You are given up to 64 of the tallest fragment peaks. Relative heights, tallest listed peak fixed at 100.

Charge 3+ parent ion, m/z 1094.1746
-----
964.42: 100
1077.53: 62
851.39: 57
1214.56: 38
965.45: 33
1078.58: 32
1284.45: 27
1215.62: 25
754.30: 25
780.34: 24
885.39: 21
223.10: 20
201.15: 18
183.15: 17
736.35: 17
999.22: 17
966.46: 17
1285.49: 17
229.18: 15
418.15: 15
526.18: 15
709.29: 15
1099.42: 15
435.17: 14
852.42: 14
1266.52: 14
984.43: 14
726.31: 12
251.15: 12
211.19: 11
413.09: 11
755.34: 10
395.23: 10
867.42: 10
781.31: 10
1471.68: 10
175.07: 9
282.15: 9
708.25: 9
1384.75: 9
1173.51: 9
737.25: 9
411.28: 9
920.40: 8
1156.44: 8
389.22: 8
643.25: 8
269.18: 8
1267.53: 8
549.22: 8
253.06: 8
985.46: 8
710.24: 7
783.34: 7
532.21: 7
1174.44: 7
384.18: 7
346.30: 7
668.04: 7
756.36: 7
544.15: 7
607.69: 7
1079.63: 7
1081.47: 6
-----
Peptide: EVLC(+57.02)DHMVDGQPLAEDSGLHIIAAC(+57.02)NPYR
Match confidence: firm
Other candidates: -
Elemental formula: C139H218N40O46S3
Calculated mass: 3279.5111 Da
Mass error: -2.8 ppm
Backbone bonds with an ion: 18 of 28
Measured neutral mass: 3279.502 Da
Assigned peaks: y1 (175.07); y3 (435.17); y4 (549.22); y5 (709.29); y6 (780.34); y7 (851.39); y8 (964.42); y9 (1077.53); y10 (1214.56); y10²⁺ (607.69); y12 (1384.75); y13 (1471.68); y18²⁺ (999.22); b2 (229.18); b6 (754.30); b8 (984.43); b9 (1099.42); b10 (1156.44); b11 (1284.45); b11²⁺ (643.25); b14²⁺ (783.34); y3-NH3 (418.15); y4-NH3 (532.21); b7-H2O (867.42); b9-H2O (1081.47); b11-H2O (1266.52); a2 (201.15); a6 (726.31); y13²⁺ or b6-H2O (736.35); y5 M+1 (710.24); b6 M+1 (755.34); y6 M+1 (781.31); y7 M+1 (852.42); y8 M+1 (965.45); b8 M+1 (985.46); y9 M+1 (1078.58); b11 M+1 (1285.49)

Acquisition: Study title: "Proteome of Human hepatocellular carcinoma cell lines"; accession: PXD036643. Organism: Homo sapiens. Proteomic profiling of nine commonly used hepatocellular carcinoma cell lines, with each cell line's digest fractionated by high-pH reversed-phase chromatography into six fractions and analysed by data-dependent LC-MS/MS. The aim is a proteome overview of the cell lines and a spectral library for DIA quantification. The runs here are the six fractions of one replicate of the HCCLM3 cell line. Recorded for this sample: run type: fraction series; strain: HCCLM3; material: cultured cells; health: hepatocellular carcinoma; medium: DMEM with 10% fetal bovine serum; extract: whole-cell lysate tryptic peptides, high-pH reversed-phase fractionated; fraction: 4. Proteins were cut into peptides with trypsin. Acquisition: HCD on Q Exactive HF. Expect fragment mass errors of up to 0.5 m/z.